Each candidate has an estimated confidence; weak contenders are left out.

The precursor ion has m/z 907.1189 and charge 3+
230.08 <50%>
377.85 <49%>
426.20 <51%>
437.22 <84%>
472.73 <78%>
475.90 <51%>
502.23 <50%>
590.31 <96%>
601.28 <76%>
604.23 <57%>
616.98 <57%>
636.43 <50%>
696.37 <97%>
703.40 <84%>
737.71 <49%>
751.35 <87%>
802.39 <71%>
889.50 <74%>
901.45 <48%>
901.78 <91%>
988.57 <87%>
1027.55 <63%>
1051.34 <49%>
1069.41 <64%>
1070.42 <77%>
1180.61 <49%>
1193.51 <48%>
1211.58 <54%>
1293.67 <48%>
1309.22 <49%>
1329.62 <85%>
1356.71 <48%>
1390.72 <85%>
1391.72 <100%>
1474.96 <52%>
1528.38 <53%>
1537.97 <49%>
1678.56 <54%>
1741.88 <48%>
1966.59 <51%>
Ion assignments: [(437.22, "b8(2+)"), (472.73, "b9(2+)"), (502.23, "internal PSSMV"), (590.31, "y6"), (601.28, "b12(2+)"), (703.40, "y7"), (802.39, "b7"), (889.50, "y9"), (901.45, "p-17(3+)"), (901.78, "p-17(3+) M+1"), (988.57, "y10"), (1293.67, "y13"), (1329.62, "b13"), (1390.72, "y14"), (1391.72, "y14 M+1")]
Best match: LRGESMQAAADAQPSSMVSVIGLDSAK
Confidence in the match: 90%
Chemical formula: C112H191N33O41S2; Mass error: +1.2 ppm; Intensity explained: 45%; Backbone bonds with an ion: 10 of 26; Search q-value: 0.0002; Precursor neutral mass: 2718.335 Da; Residues whose order the peaks leave open: L1-Q7, A10-A12, S15-M17, S19-V20, G22-K27

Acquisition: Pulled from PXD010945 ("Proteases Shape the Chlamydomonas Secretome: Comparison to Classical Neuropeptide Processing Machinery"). Source organism: Chlamydomonas reinhardtii. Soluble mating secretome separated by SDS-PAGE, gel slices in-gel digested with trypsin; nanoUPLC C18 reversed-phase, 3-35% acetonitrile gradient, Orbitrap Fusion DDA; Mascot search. Conditions of this sample: material: soluble secretome of mating gametes; extract: SDS-PAGE gel slice, tryptic digest. Proteins were subjected to digestion with trypsin. The instrument in this experiment was Orbitrap Fusion.